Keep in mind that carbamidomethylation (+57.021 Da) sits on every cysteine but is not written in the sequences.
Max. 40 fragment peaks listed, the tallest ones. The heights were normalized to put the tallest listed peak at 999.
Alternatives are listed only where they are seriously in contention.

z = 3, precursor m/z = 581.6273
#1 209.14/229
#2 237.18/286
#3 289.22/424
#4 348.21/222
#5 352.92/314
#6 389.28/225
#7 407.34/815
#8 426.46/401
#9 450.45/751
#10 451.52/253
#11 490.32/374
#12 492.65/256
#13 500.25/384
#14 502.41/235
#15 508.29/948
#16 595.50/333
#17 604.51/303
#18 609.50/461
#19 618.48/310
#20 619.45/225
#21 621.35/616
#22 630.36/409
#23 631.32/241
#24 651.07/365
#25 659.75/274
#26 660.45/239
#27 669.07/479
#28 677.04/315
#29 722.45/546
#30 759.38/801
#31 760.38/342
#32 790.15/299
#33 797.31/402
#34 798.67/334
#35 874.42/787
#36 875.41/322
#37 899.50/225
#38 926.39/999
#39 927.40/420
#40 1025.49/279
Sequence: KPYQLEDM(ox)TITPYK
Conf.: confident
Chemical formula: C79H123N17O25S; Mass error: +0.2 ppm; Cleavages seen: 8 of 13; Taxon: Bdellovibrio bacteriovorus
Fragment assignments:
b2-NH3 209.14
b3 389.28
y3 407.34
y8^2 492.65
b4-NH3 500.25
b8-H2O^2 502.41
y4 508.29
b10^2 618.48
y5 621.35
b5 630.36
b11-H2O^2 659.75
b11^2 669.07
y6 722.45
b6 or y12^2 759.38
b13-H2O^2 790.15
b7 874.42
b7+i 875.41

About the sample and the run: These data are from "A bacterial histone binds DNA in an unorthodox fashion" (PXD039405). Sample details: organism: Bdellovibrio bacteriovorus; material: cells; extract: sucrose gradient top fraction (soluble cytosolic proteins); method: LTQ Orbitrap Velos, CID, 120 min stepped gradient. The peptides result from digestion with trypsin. The experiment used CID for fragmentation. Fragment tolerance: 0.5 m/z.